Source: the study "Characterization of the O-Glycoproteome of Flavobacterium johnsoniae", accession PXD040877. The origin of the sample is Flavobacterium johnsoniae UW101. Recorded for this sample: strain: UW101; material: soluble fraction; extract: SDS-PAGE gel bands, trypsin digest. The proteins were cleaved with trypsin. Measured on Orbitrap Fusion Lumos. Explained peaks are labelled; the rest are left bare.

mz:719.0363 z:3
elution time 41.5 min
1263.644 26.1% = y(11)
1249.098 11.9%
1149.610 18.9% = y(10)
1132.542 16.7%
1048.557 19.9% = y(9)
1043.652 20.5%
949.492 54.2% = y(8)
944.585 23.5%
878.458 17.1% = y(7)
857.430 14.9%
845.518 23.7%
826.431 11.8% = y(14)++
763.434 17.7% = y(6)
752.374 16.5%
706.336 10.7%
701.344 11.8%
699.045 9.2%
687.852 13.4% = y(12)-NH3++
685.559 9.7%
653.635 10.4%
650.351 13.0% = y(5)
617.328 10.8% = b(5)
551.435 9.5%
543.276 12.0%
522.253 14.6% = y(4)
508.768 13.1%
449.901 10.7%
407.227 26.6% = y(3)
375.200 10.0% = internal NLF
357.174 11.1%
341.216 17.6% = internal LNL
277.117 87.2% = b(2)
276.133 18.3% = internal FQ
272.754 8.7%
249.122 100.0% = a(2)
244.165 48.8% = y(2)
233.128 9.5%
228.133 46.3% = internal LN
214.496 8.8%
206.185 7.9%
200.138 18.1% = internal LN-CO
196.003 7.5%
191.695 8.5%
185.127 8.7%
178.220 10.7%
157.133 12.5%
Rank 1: FELNLFQNTVADLKDYPK
How sure: confident, 99%
PTMs: none | Molecular formula: C100H151N23O30 | Calculated mass: 2154.0997 Da | Matched intensity: 65% | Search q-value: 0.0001 | Organism: Flavobacterium johnsoniae | Stretches of unproven order: F1-E2, L3-N4, F6-Q7, P17-K18
Probable second peptide in the scan: LAGDAQELESVVVTTALGVKR [z=3] - 185.13 b(2); 357.17 b(4); 845.52 y(8); 944.59 y(9); 1043.65 y(10)